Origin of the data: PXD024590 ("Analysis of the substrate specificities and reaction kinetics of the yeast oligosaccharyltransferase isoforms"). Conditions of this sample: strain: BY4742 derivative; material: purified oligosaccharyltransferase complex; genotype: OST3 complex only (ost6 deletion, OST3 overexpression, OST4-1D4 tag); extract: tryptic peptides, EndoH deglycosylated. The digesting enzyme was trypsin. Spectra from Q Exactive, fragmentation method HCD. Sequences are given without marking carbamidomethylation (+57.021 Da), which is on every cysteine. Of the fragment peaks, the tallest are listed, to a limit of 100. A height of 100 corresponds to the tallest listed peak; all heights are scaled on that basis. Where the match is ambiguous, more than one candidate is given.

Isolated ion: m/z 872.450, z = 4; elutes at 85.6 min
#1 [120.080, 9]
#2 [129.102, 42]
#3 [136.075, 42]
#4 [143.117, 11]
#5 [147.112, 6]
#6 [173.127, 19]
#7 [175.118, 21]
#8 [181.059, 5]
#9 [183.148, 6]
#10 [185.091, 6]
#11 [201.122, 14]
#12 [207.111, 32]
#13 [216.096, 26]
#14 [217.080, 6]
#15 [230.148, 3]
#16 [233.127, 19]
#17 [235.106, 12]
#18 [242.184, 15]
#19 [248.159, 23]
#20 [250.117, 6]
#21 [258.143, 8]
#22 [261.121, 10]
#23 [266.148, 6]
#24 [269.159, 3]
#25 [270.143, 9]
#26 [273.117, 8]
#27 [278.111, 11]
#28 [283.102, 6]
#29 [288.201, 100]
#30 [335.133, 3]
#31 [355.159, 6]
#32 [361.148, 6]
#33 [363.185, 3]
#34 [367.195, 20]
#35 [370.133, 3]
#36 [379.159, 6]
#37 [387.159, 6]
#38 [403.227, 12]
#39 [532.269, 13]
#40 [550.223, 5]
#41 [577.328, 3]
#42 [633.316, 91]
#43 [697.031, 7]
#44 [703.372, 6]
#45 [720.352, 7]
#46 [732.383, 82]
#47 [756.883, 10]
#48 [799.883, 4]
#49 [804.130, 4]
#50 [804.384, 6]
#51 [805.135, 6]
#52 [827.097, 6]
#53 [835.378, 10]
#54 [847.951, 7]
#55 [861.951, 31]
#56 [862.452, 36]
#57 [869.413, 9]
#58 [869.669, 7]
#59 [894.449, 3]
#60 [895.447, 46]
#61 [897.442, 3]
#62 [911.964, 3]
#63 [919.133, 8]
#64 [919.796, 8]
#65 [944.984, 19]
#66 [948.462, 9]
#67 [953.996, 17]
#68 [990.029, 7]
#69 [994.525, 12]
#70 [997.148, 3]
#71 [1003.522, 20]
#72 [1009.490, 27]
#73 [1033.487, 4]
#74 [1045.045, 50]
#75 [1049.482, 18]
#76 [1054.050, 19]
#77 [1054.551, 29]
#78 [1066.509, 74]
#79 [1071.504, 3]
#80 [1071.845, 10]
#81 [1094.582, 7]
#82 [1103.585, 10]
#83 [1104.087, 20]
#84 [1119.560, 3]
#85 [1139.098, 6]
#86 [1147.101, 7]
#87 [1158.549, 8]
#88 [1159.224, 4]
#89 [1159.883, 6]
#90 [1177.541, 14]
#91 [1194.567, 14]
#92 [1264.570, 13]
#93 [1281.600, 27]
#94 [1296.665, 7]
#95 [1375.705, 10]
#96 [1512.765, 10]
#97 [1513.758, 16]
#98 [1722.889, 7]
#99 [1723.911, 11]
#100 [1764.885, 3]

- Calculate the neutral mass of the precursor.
  Neutral mass = 4 × (m/z − 1.00728) = 3485.771 Da.

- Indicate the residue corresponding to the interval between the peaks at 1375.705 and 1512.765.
  The observed gap, 137.060, agrees with the residue mass of histidine (H), 137.059.

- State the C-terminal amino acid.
  It is arginine (R).

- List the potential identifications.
  LKSEFDDLSLNIHPIPSVTVSQGNYVTEDIR - 98%

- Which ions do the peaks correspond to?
  y2 288.201 | y5 633.316 | y6 732.383 | y9 1066.509 | b19-H2O^2+ 1045.045 | y7 895.447 | imm Y 136.075 | b15^2+ isotope 862.452 | b15^2+ 861.951 | b19^2+ isotope 1054.551 | y8 1009.490 | y11 1281.600 | int(SQ) 216.096 | y1 175.118 | b18^2+ 1003.522 | b20^2+ isotope 1104.087 | b19^2+ 1054.050 | b17-H2O^2+ 944.984 | int(LS-CO) 173.127 | y9-NH3 1049.482 | b17^2+ 953.996 | b13 isotope 1513.758 | b2 242.184 | int(LS) 201.122 | y10-NH3 1177.541 | y10 1194.567 | y4 532.269 | y11-NH3 1264.570 | b18-H2O^2+ 994.525 | y3 403.227 | int(NY) 278.111 | b13^2+ 756.883 | b20^2+ 1103.585 | b12 1375.705 | b13 1512.765 | b7 835.378 | b8 948.462 | imm F 120.080 | b25^3+ 919.133 | int(SQG) 273.117 | b24^2+ 1296.665 | b6 720.352 | b20-H2O^2+ 1094.582 | b21^2+ 1147.101 | b15 1722.889 | int(SQGN) 387.159 | int(NY-CO) 250.117 | int(PS) 185.091 | int(SE) 217.080 | int(GNY) 335.133

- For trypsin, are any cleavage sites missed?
  The enzyme failed to cut after K2, giving a count of 1.

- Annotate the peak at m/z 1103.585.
  The m/z 1103.585 peak is b20^2+, meaning the first 20 residues (LKSEFDDLSLNIHPIPSVTV), charge 2+.

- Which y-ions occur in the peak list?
  y1, y2, y3, y4, y5, y6, y7, y8, y9, y10 and y11.